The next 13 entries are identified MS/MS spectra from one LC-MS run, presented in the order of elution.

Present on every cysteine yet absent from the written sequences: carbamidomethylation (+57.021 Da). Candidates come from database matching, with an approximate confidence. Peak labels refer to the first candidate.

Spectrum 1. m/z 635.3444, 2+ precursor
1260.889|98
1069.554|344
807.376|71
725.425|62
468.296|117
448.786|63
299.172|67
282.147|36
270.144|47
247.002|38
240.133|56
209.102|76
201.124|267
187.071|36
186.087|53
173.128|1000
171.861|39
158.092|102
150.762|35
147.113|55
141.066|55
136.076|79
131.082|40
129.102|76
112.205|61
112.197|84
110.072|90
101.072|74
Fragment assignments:
147.113 y1 +K
468.296 y4 +HAL
725.425 y7 +GTV
1069.554 y11
201.124 b2 +TV
129.102 y1-H2O
270.144 b3-H2O
173.128 a2
187.071 internal-GE
209.102 internal-HA
110.072 H immonium
Peptide matches:
1. TVSAGEGTVHALK [90%]
Molecular formula: C54H92N16O19 | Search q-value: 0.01

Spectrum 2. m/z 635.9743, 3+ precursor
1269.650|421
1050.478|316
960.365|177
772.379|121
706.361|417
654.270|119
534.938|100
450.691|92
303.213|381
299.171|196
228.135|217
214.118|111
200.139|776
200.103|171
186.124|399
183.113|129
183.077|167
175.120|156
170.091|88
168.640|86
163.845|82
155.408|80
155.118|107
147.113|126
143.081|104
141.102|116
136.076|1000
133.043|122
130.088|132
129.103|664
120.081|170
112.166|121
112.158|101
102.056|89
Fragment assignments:
175.120 y1 +R
706.361 y7
1050.478 y10 +NTE
228.135 b2 +NL
299.171 b3 +A
654.270 b7-NH3
200.139 a2
200.103 internal-AAG
102.056 E immonium
120.081 F immonium
Peptide matches:
1. NLAAGEDGKNTEAGQGAFR [90%]
Molecular formula: C78H124N26O30 | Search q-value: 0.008

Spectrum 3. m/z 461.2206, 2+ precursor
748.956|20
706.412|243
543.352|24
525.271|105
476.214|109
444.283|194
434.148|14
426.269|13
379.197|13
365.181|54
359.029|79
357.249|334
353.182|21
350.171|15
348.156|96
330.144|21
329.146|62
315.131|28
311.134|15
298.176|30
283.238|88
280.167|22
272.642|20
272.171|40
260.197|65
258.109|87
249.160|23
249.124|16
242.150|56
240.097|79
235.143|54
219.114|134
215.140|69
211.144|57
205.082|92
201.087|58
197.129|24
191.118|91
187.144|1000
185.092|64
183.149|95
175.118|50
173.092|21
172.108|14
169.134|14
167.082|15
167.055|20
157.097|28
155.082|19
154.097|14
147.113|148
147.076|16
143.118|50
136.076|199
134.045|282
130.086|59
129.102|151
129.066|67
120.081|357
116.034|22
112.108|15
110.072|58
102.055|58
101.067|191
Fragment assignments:
134.045 y1 +D
205.082 y2 +A
219.114 b2 +FA
348.156 b3 +E
476.214 b4 +Q
116.034 y1-H2O
315.131 y3-H2O
330.144 b3-H2O
191.118 a2
311.134 internal-AEQ-H2O
329.146 internal-AEQ
102.055 E immonium
120.081 F immonium
Peptide matches:
1. FAEQIQAD [95%]
Molecular formula: C40H60N10O15 | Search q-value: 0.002
Probable co-eluting peptide: TIYVSPLK (2+, m/z 460.78): y1 147.113, b2 215.140, y2 260.197, y3 357.249, y4 444.283, y5 543.352, y6 706.412

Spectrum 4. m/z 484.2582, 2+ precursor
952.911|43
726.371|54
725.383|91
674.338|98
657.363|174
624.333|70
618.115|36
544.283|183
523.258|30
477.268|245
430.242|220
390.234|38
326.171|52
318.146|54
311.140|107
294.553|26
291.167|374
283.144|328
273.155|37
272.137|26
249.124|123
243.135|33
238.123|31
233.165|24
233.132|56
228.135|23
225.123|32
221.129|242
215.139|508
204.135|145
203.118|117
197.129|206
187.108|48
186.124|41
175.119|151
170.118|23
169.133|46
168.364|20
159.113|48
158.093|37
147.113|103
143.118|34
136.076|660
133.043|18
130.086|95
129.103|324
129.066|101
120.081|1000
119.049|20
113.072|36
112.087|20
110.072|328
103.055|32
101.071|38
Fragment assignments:
147.113 y1 +K
204.135 y2 +G
291.167 y3 +S
390.234 y4 +V
477.268 y5 +S
624.333 y6 +F
725.383 y7 +T
243.135 b2 +EI
129.103 y1-H2O
130.086 y1-NH3
186.124 y2-H2O
187.108 y2-NH3
273.155 y3-H2O
225.123 b2-H2O
326.171 b3-H2O
215.139 a2
221.129 internal-TF-CO
249.124 internal-TF
120.081 F immonium
Peptide matches:
1. EITFSVSGK [99%]
Molecular formula: C43H70N10O15 | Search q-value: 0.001

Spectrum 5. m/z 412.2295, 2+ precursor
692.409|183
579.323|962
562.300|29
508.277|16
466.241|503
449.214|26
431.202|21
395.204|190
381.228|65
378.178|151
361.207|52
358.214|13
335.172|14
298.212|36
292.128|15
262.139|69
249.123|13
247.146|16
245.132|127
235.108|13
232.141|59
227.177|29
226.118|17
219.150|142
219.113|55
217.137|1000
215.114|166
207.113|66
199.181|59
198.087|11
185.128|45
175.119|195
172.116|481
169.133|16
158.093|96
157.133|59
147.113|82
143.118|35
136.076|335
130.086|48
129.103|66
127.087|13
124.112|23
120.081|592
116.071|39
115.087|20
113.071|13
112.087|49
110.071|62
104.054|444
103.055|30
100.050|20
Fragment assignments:
175.119 y1 +R
232.141 y2 +G
395.204 y3 +Y
466.241 y4 +A
579.323 y5 +L
692.409 y6 +L
245.132 b2 +ML
358.214 b3 +L
158.093 y1-NH3
215.114 y2-NH3
378.178 y3-NH3
449.214 y4-NH3
562.300 y5-NH3
217.137 a2
157.133 internal-LA-CO
185.128 internal-LA
199.181 internal-LL-CO
207.113 internal-AY-CO
227.177 internal-LL
235.108 internal-AY
292.128 internal-AYG
298.212 internal-LLA
104.054 M immonium
112.087 R-NH3 immonium
136.076 Y immonium
Peptide matches:
1. MLLAYGR [99%]
Molecular formula: C37H62N10O9S | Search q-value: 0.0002

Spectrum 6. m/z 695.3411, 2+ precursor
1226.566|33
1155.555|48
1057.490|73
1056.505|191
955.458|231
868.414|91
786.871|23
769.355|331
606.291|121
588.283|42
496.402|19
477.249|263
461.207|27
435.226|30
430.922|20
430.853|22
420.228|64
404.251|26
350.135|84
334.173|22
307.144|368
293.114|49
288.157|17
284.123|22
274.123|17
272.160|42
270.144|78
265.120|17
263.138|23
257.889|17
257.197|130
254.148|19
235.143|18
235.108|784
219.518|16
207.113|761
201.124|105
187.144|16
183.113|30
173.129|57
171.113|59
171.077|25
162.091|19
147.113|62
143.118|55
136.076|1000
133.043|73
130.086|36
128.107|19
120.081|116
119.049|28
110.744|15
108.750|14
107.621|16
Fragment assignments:
147.113 y1 +K
307.144 y2 +C
420.228 y3 +L
477.249 y4 +G
606.291 y5 +E
769.355 y6 +Y
955.458 y8 +SV
1056.505 y9 +T
235.108 b2 +YA
334.173 b3 +V
435.226 b4 +T
130.086 y1-NH3
588.283 y5-H2O
207.113 a2
143.118 internal-AV-CO
171.113 internal-AV
173.129 internal-VT-CO
183.113 internal-VT-H2O
201.124 internal-VT
235.143 internal-VY-CO
254.148 internal-AVT-H2O
263.138 internal-VY
265.120 internal-YE-CO
270.144 internal-VTS-H2O
272.160 internal-AVT
274.123 internal-LC
288.157 internal-VTS
293.114 internal-YE
350.135 internal-YEG
133.043 C(cam) immonium
136.076 Y immonium
Peptide matches:
1. YAVTSVYEGLCK [99%]
Molecular formula: C62H96N14O20S | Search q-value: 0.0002

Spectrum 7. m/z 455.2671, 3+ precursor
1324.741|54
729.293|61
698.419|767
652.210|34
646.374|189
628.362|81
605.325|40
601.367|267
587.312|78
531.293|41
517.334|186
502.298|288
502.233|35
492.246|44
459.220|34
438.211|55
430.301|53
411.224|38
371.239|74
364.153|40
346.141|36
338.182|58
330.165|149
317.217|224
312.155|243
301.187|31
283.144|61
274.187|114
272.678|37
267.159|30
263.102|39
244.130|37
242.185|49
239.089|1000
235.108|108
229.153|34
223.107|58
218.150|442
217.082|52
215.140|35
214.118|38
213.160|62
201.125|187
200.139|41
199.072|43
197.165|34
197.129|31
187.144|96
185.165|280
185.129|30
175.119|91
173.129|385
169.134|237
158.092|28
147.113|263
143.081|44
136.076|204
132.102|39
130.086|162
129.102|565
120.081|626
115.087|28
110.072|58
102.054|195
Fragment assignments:
147.113 y1 +K
218.150 y2 +A
317.217 y3 +V
430.301 y4 +L
517.334 y5 +S
646.374 y6 +E
242.185 b2 +LK
605.325 b5 +DFT
129.102 y1-H2O
130.086 y1-NH3
200.139 y2-H2O
201.125 y2-NH3
628.362 y6-H2O
244.130 b4-NH3++
587.312 b5-H2O
312.155 internal-IES-H2O
330.165 internal-IES
492.246 internal-KDFT
102.054 E immonium
120.081 F immonium
Peptide matches:
1. LKDFTIESLVAK [99%]
Molecular formula: C63H106N14O19 | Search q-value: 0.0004

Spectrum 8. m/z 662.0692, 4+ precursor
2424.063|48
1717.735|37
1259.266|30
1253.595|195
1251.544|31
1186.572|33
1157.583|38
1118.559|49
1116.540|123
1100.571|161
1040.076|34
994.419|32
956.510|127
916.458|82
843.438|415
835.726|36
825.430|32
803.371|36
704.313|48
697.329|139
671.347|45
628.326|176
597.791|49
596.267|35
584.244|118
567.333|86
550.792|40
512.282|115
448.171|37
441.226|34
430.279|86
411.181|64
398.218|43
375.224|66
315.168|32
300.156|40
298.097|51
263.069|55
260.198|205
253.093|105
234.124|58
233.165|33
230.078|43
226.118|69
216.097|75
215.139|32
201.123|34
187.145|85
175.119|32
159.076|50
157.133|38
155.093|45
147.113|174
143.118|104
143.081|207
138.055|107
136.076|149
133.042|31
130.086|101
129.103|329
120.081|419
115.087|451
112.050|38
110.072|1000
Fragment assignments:
147.113 y1 +K
260.198 y2 +L
375.224 y3 +D
512.282 y4 +H
843.438 y7 +PSF
956.510 y8 +L
1116.540 y9 +C
1253.595 y10 +H
143.081 b2 +AA
129.103 y1-H2O
130.086 y1-NH3
825.430 y7-H2O
226.118 b3-CH4SO
115.087 a2
230.078 internal-DN
253.093 internal-HD
263.069 internal-M[Oxidation]D
298.097 internal-HC
300.156 internal-DAI
315.168 internal-ADK
398.218 internal-FLH
411.181 internal-LHC
584.244 internal-PSFHD
697.329 internal-PSFHDL
110.072 H immonium
120.081 F immonium
133.042 C(cam) immonium
Peptide matches:
1. AAM[Oxidation]DNADKDAIFLHCLPSFHDLK [90%]
Molecular formula: C116H177N31O36S2 | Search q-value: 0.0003

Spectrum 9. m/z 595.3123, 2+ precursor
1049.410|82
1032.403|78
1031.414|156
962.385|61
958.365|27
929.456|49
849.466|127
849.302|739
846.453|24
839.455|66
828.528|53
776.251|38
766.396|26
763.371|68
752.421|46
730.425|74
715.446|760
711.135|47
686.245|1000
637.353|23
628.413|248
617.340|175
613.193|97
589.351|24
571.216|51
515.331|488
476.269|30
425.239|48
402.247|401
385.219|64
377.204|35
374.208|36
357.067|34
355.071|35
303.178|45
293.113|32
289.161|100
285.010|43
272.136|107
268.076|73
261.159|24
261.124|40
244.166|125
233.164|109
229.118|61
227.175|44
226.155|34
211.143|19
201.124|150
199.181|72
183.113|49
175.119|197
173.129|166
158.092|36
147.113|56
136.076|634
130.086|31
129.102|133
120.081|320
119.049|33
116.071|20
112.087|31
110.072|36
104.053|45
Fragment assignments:
147.113 y1 +K
377.204 y3 +TE
637.353 y5 +FL
766.396 y6 +E
929.456 y7 +Y
261.159 b2 +FL
129.102 y1-H2O
130.086 y1-NH3
233.164 a2
120.081 F immonium
136.076 Y immonium
Peptide matches:
1. FLYEFLTEK [98%]
Molecular formula: C59H84N10O16 | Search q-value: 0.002
Probable co-eluting peptide: LDIPYILSEK (2+, m/z 595.84): b2 229.118, y4 476.269, y5 589.351, y6 752.421, y7 849.466

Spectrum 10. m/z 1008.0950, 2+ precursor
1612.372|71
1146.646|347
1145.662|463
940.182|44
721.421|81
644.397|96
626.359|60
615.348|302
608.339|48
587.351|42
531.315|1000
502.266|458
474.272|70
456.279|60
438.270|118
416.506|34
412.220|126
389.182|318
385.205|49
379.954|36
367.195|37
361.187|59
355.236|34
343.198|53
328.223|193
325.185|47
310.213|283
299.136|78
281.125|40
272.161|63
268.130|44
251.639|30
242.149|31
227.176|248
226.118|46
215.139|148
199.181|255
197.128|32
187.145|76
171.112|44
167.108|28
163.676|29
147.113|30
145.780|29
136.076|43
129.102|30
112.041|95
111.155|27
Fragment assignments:
147.113 y1 +K
531.315 y5
644.397 y6 +I
1145.662 y11
227.176 b2 +II
328.223 b3 +T
129.102 y1-H2O
310.213 b3-H2O
199.181 a2
171.112 internal-IG
187.145 internal-IT-CO
197.128 internal-IT-H2O
215.139 internal-IT
226.118 internal-PAG
242.149 internal-IGA
272.161 internal-TIG
343.198 internal-TIGA
389.182 internal-PAGY
502.266 internal-PAGYI
615.348 internal-PAGYII
136.076 Y immonium
Peptide matches:
1. IITIGASTIPAGYIIPSTVK [90%]
Molecular formula: C94H159N21O27 | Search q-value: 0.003

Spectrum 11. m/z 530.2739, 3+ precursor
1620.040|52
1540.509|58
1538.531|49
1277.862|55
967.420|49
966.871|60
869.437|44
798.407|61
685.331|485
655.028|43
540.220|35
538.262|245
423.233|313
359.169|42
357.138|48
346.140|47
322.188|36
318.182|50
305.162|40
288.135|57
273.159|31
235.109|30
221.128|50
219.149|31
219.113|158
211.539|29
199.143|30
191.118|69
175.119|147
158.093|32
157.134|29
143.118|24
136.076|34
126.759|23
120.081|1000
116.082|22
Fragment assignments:
175.119 y1 +R
322.188 y2 +F
423.233 y3 +T
538.262 y4 +D
685.331 y5 +F
798.407 y6 +I
219.113 b2 +FA
318.182 b3 +V
158.093 y1-NH3
305.162 y2-NH3
191.118 a2
199.143 internal-VV
120.081 F immonium
Peptide matches:
1. FAVVDTSAIFDTFR [99%]
Molecular formula: C74H109N17O22 | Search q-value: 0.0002

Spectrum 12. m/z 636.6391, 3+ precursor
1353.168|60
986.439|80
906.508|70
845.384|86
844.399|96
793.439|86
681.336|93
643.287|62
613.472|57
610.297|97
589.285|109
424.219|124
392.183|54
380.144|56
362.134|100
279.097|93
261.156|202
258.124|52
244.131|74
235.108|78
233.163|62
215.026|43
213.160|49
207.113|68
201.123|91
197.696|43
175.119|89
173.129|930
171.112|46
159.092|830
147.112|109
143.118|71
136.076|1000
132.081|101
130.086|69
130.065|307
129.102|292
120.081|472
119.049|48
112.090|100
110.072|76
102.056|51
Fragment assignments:
147.112 y1 +K
261.156 y2 +N
424.219 y3 +Y
610.297 y4 +W
681.336 y5 +A
844.399 y6 +Y
201.123 b2 +SI
129.102 y1-H2O
130.086 y1-NH3
244.131 y2-NH3
845.384 y14-H2O++
173.129 a2
207.113 internal-AY-CO
235.108 internal-AY
258.124 internal-WA
279.097 internal-YD
362.134 internal-YDT-H2O
380.144 internal-YDT
392.183 internal-IYD
136.076 Y immonium
159.092 W immonium
Peptide matches:
1. SIYDTVGWAAYAWYNK [90%]
Molecular formula: C92H122N20O25 | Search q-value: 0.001

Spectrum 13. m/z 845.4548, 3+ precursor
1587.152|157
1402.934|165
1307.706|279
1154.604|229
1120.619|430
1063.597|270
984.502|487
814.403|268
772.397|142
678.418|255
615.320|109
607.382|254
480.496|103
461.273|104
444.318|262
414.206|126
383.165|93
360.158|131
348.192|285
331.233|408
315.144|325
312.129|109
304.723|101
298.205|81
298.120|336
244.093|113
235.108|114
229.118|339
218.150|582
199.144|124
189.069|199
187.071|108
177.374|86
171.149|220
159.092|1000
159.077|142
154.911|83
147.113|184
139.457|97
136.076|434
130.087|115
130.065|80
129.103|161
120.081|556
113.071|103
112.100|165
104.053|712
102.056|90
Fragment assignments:
147.113 y1 +K
218.150 y2 +A
331.233 y3 +I
444.318 y4 +I
607.382 y5 +Y
678.418 y6 +A
1063.597 y11
1120.619 y12 +G
199.144 b2 +VV
814.403 b7
984.502 b9 +LG
129.103 y1-H2O
130.087 y1-NH3
171.149 a2
159.077 internal-GT
187.071 internal-DA
189.069 internal-GM
229.118 internal-ID
235.108 internal-AY
244.093 internal-DAG
315.144 internal-WQ
348.192 internal-IAY
360.158 internal-MID
461.273 internal-IAYI
102.056 E immonium
104.053 M immonium
136.076 Y immonium
159.092 W immonium
Peptide matches:
1. VVWQTAELGMIDAGGGGTIAYIIAK [90%]
Molecular formula: C115H184N28O34S | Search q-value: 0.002

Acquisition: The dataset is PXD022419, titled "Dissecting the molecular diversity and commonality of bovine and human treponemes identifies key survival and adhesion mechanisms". The sample: organism: Treponema pedis; material: cell pellet. Enzyme: trypsin. Instrument: Q Exactive.